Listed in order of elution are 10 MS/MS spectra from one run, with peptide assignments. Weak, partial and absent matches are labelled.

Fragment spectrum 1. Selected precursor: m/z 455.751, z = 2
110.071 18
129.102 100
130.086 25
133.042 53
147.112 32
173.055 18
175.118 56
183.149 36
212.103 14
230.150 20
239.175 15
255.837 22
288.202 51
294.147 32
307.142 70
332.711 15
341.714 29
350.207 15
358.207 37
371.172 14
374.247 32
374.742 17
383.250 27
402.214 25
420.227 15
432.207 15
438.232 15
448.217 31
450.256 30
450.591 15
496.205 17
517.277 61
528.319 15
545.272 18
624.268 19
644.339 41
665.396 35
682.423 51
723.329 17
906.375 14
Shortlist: {"[Glu->pyro-Glu]-ETVAGIPNK": "30%"}
Precursor neutral mass: 909.487 Da
Interpreted peaks: y_1-18 at 129.102; y_1-17 at 130.086; y_1 at 147.112; b_3-18 at 294.147; y_3 at 358.207; y_5 at 528.319

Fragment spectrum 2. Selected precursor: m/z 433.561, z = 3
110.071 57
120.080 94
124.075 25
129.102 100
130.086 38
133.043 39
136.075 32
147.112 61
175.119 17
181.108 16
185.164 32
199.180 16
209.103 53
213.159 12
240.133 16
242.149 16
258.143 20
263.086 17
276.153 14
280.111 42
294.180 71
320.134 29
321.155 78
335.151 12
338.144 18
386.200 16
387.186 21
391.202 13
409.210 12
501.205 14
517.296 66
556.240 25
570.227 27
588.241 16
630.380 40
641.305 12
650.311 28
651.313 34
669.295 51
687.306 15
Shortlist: {"HAEYS[Dehydrated]VILQEK": "70%"}
Precursor neutral mass: 1297.661 Da
Interpreted peaks: imm(H) at 110.071; y_1-18 at 129.102; y_1-17 at 130.086; imm(Y) at 136.075; y_1 at 147.112; a_2 at 181.108; internal VI-28 at 185.164; b_2 at 209.103; internal VI at 213.159; internal LQ at 242.149; y_2-18 at 258.143; y_2 at 276.153; b_3-18 at 320.134; b_6^2+ at 335.151; b_3 at 338.144; y_3-18 at 386.200; y_3-17 at 387.186; b_4 at 501.205; y_4 at 517.296; b_5 at 570.227; y_5 at 630.380; a_6 at 641.305; b_6 at 669.295

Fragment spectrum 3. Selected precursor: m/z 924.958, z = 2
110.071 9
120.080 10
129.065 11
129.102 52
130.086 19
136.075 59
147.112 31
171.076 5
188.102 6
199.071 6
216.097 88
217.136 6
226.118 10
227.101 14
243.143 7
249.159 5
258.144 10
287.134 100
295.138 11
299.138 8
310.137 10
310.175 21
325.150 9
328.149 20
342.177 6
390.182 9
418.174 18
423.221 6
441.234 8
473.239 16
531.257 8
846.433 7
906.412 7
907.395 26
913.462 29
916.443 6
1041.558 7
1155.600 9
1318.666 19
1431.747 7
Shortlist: {"TNAMIYNKPETIYYK": "99%"}
Formula: C85H129N19O25S
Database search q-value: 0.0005
Precursor neutral mass: 1847.901 Da
Interpreted peaks: y_1-18 at 129.102; y_1-17 at 130.086; imm(Y) at 136.075; y_1 at 147.112; a_2 at 188.102; b_2-17 at 199.071; b_2 at 216.097; internal PE at 227.101; internal NK at 243.143; b_3 at 287.134; internal PET-18 at 310.137; y_2 at 310.175; internal PET at 328.149; a_4 at 390.182; b_4 at 418.174; internal PETI at 441.234; y_3 at 473.239; b_5 at 531.257; y_7 at 913.462; parent-17^2+ at 916.443; y_8 at 1041.558; y_9 at 1155.600; y_10 at 1318.666; y_11 at 1431.747

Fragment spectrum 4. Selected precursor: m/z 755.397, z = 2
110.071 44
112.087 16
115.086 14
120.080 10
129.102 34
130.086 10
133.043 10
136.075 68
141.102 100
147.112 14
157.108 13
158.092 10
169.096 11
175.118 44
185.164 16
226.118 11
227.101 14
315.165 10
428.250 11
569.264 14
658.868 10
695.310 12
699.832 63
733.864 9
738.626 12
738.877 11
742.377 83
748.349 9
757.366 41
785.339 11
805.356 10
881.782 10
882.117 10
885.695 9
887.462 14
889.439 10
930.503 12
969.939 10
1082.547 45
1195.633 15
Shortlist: {"KE[Carbamidomethyl]LPEYYELIR": "30%", "K[Carbamidomethyl]ELPEYYELIR": "10%"}
These differ only in where the modification sits.
Precursor neutral mass: 1508.779 Da
Interpreted peaks, assuming the first: imm(R-17) at 112.087; imm(Y) at 136.075; y_1-18 at 157.108; y_1-17 at 158.092; y_1 at 175.118; b_2 at 315.165; b_3 at 428.250; y_8 at 1082.547; y_9 at 1195.633

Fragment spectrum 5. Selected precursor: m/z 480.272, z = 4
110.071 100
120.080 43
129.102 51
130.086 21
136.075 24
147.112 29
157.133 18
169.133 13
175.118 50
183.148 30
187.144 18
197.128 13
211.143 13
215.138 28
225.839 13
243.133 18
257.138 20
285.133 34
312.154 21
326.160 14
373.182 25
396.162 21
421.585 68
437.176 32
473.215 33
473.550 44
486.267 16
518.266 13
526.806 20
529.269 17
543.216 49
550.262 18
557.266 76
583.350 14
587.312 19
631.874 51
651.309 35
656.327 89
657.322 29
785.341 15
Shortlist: {"[Carbamyl]-VREEVPLELVEAHVKK": "35%"}
Precursor neutral mass: 1917.059 Da
Interpreted peaks: imm(H) at 110.071; y_1-18 at 129.102; y_1-17 at 130.086; y_1 at 147.112; y_11^3+ at 421.585; y_9^2+ at 526.806; a_4 at 529.269; b_4 at 557.266; y_10^2+ at 583.350; y_11^2+ at 631.874; b_5 at 656.327

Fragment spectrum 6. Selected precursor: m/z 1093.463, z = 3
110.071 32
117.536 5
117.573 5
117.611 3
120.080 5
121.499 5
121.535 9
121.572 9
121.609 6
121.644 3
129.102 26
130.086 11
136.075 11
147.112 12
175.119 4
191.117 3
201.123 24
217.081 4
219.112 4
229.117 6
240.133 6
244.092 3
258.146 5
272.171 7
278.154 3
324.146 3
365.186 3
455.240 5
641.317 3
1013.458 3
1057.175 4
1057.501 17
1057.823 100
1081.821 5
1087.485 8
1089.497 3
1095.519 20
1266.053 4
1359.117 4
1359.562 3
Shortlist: {"DLTDEEKQEYLNEYEAEKIEYNESMK with a calcium ion in place of two protons (+37.947 Da) (unlocalised)": "40%"}
Precursor neutral mass: 3277.367 Da
Interpreted peaks: y_1-18 at 129.102; y_1-17 at 130.086; imm(Y) at 136.075; y_1 at 147.112; a_2 at 201.123; b_2 at 229.117; y_2 at 278.154; y_3 at 365.186; y_8 at 1013.458

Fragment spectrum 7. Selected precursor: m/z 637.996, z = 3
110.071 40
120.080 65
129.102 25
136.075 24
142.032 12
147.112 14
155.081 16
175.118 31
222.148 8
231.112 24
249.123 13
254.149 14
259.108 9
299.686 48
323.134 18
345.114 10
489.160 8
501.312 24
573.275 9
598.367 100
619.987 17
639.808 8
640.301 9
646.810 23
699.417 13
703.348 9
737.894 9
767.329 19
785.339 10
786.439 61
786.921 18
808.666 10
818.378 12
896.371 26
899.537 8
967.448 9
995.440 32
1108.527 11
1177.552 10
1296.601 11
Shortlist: {"EPNPPIDEVISTPGVVAR, carrying a sodium ion in place of a proton (+21.982 Da) at an undetermined site": "40%"}
Precursor neutral mass: 1910.966 Da
Interpreted peaks: internal PG at 155.081; y_1 at 175.118; internal PGV at 254.149; y_6^2+ at 299.686; b_3-18 at 323.134; y_5 at 501.312; y_6 at 598.367; y_7 at 699.417; y_14^2+ at 737.894; b_7-18 at 767.329; b_7 at 785.339; y_8 at 786.439; b_8-18 at 896.371; y_9 at 899.537; b_9-18 at 995.440; b_10-18 at 1108.527; b_12-18 at 1296.601

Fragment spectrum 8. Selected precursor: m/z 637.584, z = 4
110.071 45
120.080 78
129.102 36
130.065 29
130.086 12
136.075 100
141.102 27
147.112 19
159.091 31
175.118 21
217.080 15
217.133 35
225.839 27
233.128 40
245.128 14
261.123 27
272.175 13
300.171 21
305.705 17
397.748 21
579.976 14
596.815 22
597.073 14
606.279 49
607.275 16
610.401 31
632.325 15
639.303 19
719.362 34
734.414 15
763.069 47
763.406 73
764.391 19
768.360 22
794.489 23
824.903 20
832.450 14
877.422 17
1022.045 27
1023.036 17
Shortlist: {"YPPFPSDYLALQLPEPSPLRPK and a sodium ion in place of a proton (+21.982 Da), position not fixed by the fragments": "40%"}
Precursor neutral mass: 2546.307 Da
Interpreted peaks: imm(F) at 120.080; y_1-18 at 129.102; y_1-17 at 130.086; imm(Y) at 136.075; y_1 at 147.112; internal PF-28 at 217.133; a_2 at 233.128; internal PF at 245.128; b_2 at 261.123; y_5^2+ at 305.705; y_7^2+ at 397.748; y_21^4+ at 596.815; y_5 at 610.401; y_13^2+ at 734.414; y_20^3+ at 763.069; y_20^3+ M+1 at 763.406; y_7 at 794.489; y_18^2+ at 1022.045

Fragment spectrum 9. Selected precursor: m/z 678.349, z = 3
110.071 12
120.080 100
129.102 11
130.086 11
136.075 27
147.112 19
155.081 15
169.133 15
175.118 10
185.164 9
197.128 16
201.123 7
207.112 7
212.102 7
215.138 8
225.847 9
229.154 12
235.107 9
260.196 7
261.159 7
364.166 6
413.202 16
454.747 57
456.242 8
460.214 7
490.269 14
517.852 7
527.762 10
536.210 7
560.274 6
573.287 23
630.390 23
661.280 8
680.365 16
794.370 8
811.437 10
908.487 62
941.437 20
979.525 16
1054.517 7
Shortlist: {"FSFPVTDFIAPGYSMIIK": "90%"}
Formula: C99H145N19O25S
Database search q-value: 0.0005
Precursor neutral mass: 2032.025 Da
Interpreted peaks: imm(F) at 120.080; y_1-18 at 129.102; y_1-17 at 130.086; imm(Y) at 136.075; y_1 at 147.112; internal PG at 155.081; internal PV-28 at 169.133; internal PV at 197.128; internal VT at 201.123; a_2 at 207.112; b_2 at 235.107; y_2 at 260.196; internal FI at 261.159; b_3-18 at 364.166; internal PVTD at 413.202; y_8^2+ at 454.747; y_9^2+ at 490.269; b_7 at 794.370; y_7 at 811.437; y_8 at 908.487; b_8 at 941.437; y_9 at 979.525; b_9 at 1054.517

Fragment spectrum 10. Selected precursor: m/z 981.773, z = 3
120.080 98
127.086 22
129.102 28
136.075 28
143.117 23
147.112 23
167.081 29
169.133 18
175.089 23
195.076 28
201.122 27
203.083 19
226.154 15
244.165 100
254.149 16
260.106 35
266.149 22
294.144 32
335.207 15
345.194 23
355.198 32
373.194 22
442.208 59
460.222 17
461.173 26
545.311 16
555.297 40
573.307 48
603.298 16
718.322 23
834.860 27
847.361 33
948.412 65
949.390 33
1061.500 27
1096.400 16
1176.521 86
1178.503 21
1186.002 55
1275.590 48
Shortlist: {"AMGISIPS[Phospho]PVMENNFVDLTEDTEEPK": "60%"}
Precursor neutral mass: 2942.297 Da
Interpreted peaks: imm(F) at 120.080; y_1-18 at 129.102; y_1 at 147.112; a_2 at 175.089; internal IS at 201.122; b_2 at 203.083; y_2-18 at 226.154; y_2 at 244.165; b_3 at 260.106; y_3-18 at 355.198; b_5-18 at 442.208; b_5 at 460.222; a_6 at 545.311; b_6-18 at 555.297; b_6 at 573.307; y_5 at 603.298; y_6 at 718.322; y_7 at 847.361; y_8 at 948.412; y_9 at 1061.500; y_10 at 1176.521; y_20^2+ at 1186.002; y_11 at 1275.590

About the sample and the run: Biological source: Homo sapiens. The sample: strain: Expi293F; material: purified recombinant PBAF complex bound to acetylated nucleosome; treatment: DSS cross-linking with ADP-BeF3. Enzymatic digestion was performed using trypsin. The peptide ions were fragmented by HCD; the mass spectrometer was Q Exactive.